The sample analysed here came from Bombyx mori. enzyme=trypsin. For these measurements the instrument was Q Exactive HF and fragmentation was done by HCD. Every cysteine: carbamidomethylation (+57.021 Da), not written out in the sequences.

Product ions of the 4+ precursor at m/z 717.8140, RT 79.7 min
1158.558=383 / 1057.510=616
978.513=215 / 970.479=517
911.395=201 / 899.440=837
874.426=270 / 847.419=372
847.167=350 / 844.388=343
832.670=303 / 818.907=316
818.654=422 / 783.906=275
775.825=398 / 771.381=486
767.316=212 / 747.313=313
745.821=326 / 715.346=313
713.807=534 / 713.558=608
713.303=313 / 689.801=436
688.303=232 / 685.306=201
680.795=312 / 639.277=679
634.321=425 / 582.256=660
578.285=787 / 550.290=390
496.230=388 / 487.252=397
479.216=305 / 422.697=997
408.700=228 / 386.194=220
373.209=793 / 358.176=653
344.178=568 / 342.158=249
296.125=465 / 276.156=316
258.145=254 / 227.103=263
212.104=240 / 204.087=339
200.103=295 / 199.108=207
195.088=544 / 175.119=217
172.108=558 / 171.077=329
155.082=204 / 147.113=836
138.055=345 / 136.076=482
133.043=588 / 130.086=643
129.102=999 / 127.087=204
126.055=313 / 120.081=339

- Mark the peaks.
  y1+ 147.113, y2+ 276.156, y3+ 373.209, y4+ 487.252, y5+ 634.321, y6+ 771.381, y6++ 386.194, y8+ 899.440, y9+ 970.479, y10+ 1057.510, y11+ 1158.558, y13++ 688.303, y14++ 745.821, b2+ 195.088, b3+ 342.158, b4+ 479.216, b5+ 578.285, b6+ 715.346, b6++ 358.176, b7+ 844.388, b7++ 422.697, b8++ 496.230, b10++ 582.256, b11++ 639.277, b12++ 689.801, b13++ 747.313, b14++ 775.825, y1-H2O+ 129.102, y1-NH3+ 130.086, y2-H2O+ 258.145, b12-H2O++ 680.795, b14-NH3++ 767.316, a5+ 550.290, precursor-H2O++++ 713.303, precursor-NH3++++ 713.558, PE-CO internal 199.108, AGA internal 200.103, NP internal 212.104, PE internal 227.103, Imm-F 120.081, Imm-C(cam) 133.043, precursor-NH3++++ isotope 713.807

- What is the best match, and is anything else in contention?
  HGFHVHEFGDNTN(deam)GCTSAGAHFNPEK
Match probability: 0.99

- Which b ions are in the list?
  b2, b3, b4, b5, b6, b7, b8, b10, b11, b12, b13 and b14.

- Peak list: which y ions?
  y1, y2, y3, y4, y5, y6, y8, y9, y10, y11, y13 and y14.

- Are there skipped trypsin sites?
  No, none.